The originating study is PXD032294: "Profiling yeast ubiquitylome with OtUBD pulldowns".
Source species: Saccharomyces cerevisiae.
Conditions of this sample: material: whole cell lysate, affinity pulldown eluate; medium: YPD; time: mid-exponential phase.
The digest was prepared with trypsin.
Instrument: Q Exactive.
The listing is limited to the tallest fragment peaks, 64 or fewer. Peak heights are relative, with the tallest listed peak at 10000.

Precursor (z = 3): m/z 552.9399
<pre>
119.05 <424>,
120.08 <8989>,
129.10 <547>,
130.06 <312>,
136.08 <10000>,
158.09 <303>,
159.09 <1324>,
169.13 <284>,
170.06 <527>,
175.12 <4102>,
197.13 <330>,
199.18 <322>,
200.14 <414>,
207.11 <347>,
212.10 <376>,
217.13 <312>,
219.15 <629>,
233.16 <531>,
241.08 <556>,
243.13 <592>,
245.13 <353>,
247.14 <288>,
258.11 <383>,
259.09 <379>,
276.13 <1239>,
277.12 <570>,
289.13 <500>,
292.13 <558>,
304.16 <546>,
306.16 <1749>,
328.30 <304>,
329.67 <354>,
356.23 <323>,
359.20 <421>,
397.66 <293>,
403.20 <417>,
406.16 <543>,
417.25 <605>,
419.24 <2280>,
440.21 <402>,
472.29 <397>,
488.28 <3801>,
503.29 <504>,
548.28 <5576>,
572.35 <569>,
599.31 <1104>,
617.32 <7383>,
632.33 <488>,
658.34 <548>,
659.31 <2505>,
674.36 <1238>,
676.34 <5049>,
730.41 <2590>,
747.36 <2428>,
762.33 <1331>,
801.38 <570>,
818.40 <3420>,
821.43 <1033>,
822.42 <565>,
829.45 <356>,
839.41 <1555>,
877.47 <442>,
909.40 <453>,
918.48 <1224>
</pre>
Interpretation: KNIFEDAYQEIMR
ID confidence: 0.99
Modifications: none | Error: +0.1 ppm | Backbone bonds with an ion: 10 of 12 | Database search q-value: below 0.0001 | From protein: E3 ubiquitin-protein ligase RSP5 (RSP5, P39940) | Position in protein: 462-474 | Taxon: Saccharomyces cerevisiae | Observed mass: 1655.798 Da
What each peak is: 120.08 [immonium F], 136.08 [immonium Y], 158.09 [y1-NH3], 175.12 [y1], 243.13 [internal EI], 245.13 [internal IM], 258.11 [internal QE], 277.12 [internal FE], 289.13 [y2-NH3], 292.13 [internal YQ], 306.16 [y2], 329.67 [y5-H2O^2], 356.23 [b3], 419.24 [y3], 503.29 [b4], 548.28 [y4], 632.33 [b5], 658.34 [y5-H2O], 659.31 [y5-NH3], 676.34 [y5], 747.36 [b6], 818.40 [b7], 839.41 [y6]